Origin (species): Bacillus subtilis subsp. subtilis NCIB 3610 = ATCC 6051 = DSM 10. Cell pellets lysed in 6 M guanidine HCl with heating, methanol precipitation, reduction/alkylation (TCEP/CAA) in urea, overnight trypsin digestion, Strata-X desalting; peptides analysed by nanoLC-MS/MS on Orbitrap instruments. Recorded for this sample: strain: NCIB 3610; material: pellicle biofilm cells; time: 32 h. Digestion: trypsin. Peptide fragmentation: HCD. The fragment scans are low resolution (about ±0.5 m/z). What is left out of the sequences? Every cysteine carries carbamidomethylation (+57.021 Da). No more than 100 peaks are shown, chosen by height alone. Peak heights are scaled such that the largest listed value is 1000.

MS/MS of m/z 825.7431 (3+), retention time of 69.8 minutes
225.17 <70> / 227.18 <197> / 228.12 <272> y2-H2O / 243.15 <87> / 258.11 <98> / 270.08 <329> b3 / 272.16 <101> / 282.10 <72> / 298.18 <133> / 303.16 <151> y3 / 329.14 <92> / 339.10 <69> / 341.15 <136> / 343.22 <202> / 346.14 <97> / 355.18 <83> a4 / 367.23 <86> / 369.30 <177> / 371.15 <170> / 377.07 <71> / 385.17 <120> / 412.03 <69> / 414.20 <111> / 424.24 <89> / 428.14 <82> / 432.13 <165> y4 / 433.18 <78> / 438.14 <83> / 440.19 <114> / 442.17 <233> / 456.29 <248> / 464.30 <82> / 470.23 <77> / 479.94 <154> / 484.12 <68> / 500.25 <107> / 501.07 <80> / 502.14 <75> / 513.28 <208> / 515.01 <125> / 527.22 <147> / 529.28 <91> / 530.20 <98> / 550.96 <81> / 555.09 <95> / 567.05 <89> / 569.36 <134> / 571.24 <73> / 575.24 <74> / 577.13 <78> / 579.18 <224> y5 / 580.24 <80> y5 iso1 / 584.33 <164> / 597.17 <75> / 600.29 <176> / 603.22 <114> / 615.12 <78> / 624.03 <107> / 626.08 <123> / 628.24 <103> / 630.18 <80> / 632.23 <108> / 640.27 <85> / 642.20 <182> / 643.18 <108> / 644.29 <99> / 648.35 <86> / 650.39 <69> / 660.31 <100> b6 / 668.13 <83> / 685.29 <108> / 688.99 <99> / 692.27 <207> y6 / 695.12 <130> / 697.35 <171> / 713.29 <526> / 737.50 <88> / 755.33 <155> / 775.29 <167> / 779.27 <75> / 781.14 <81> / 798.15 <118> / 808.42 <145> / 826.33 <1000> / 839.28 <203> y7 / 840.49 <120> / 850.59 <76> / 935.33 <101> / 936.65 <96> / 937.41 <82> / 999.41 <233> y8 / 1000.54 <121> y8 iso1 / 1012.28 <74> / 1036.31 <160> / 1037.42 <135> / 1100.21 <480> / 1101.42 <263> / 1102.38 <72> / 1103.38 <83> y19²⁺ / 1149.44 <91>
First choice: GVLLNYPEAAAYITCFIM(ox)EGAR (confidence 90%)
Formula: C111H171N27O33S2 | Theoretical neutral mass: 2474.1974 Da | Share of listed intensity explained: 16% | Backbone bonds with an ion: 8 of 21 | Protein: Urease subunit gamma (ureA, P75030) | Precursor neutral mass: 2474.207 Da | Stretches of unproven order: G1-L3, L4-Y6, P7-T14, G20-R22